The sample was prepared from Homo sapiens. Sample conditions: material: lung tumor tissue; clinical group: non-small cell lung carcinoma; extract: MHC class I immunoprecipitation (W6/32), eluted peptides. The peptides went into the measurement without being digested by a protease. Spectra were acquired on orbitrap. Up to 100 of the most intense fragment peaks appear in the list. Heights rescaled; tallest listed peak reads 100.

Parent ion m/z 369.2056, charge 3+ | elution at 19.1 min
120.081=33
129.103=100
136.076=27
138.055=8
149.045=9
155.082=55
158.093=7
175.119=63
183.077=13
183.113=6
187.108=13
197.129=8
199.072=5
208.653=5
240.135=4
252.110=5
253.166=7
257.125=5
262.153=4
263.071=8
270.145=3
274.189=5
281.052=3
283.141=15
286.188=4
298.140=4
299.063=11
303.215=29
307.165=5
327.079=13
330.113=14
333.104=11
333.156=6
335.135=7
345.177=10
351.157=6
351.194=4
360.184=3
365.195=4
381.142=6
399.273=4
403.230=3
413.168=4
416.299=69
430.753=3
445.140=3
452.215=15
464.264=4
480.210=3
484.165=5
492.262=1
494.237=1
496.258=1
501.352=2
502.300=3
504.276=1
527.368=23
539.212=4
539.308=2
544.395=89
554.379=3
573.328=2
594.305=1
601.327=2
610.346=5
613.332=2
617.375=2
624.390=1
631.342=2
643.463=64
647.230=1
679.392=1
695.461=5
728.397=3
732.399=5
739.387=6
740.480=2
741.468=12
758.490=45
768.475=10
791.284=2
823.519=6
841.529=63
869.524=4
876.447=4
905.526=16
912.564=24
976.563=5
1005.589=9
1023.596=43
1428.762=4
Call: EAM[Oxidation]DVKLKR
Estimated confidence: secure, 99%
PTMs: oxidation on M3
Chemical formula: C46H84N14O15S
Calculated monoisotopic mass: 1104.5961 Da
Mass error: -1.0 ppm
Cleavages seen: 8 of 8
Source protein: Serine/threonine-protein kinase 4 (STK4, Q13043)
Species: Homo sapiens
Neutral mass: 1104.595 Da
Order not fixed by the main ion series: none
Assigned peaks: {"y1": 175.119, "y2": 303.215, "y3": 416.299, "y3++": 208.653, "y4": 544.395, "y5": 643.463, "y6": 758.490, "y7": 905.526, "y8": 976.563, "y1-NH3": 158.093, "y2-NH3": 286.188, "y3-NH3": 399.273, "y4-NH3": 527.368, "y6-H2O": 740.480, "y6-NH3": 741.468, "y7-CH4SO": 841.529, "y8-CH4SO": 912.564, "b2-H2O": 183.077, "b3-H2O": 330.113, "b4-H2O": 445.140, "internal M[Oxidation]D": 263.071}